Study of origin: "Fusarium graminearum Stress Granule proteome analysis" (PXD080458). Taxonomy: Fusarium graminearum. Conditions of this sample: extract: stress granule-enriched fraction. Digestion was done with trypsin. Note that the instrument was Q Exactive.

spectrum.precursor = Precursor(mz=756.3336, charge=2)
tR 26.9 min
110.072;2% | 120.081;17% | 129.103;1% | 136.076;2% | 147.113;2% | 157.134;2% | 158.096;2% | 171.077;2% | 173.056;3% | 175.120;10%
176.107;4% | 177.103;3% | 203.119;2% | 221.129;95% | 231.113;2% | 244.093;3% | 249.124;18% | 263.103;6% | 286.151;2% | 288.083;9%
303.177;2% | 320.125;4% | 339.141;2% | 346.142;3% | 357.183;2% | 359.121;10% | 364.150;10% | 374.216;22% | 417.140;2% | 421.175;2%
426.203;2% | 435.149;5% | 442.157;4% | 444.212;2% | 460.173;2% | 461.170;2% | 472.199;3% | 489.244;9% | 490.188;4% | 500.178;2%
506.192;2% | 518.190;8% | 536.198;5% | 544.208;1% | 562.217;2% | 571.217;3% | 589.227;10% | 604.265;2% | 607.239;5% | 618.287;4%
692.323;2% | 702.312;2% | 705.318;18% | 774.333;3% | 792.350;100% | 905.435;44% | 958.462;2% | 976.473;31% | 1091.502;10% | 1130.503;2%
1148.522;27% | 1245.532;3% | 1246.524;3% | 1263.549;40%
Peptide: TFDGDAISSEDAQR - almost certain, 99%
Mods: none; Theoretical neutral mass: 1510.6536 Da; Error: -0.6 ppm; Backbone bonds with an ion: 12 of 13; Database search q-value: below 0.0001; From protein: Eukaryotic translation initiation factor 3 subunit M (FUG_LOCUS425951, A0A4U9FCH6); Position in protein: 201-214; Measured neutral mass: 1510.653 Da; Residues the ladder does not order: T1-F2
Fragment annotation: Imm-F at 120.081 | y1-NH3 at 158.096 | int. DG at 173.056 | y1 at 175.120 | a2 at 221.129 | b2-H2O at 231.113 | int. GDA at 244.093 | b2 at 249.124 | int. FD at 263.103 | y2-NH3 at 286.151 | int. DGD at 288.083 | y2 at 303.177 | int. FDG at 320.125 | b3-H2O at 346.142 | int. DGDA at 359.121 | b3 at 364.150 | y3 at 374.216 | b4 at 421.175 | y8-H2O(2+) at 444.212 | y4 at 489.244 | b5-H2O at 518.190 | b5 at 536.198 | b6-H2O at 589.227 | b6 at 607.239 | y5 at 618.287 | b7-H2O at 702.312 | y6 at 705.318 | y7-H2O at 774.333 | y7 at 792.350 | y8 at 905.435 | y9-H2O at 958.462 | y9 at 976.473 | y10 at 1091.502 | y11-H2O at 1130.503 | y11 at 1148.522 | y12-H2O at 1245.532 | y12-NH3 at 1246.524 | y12 at 1263.549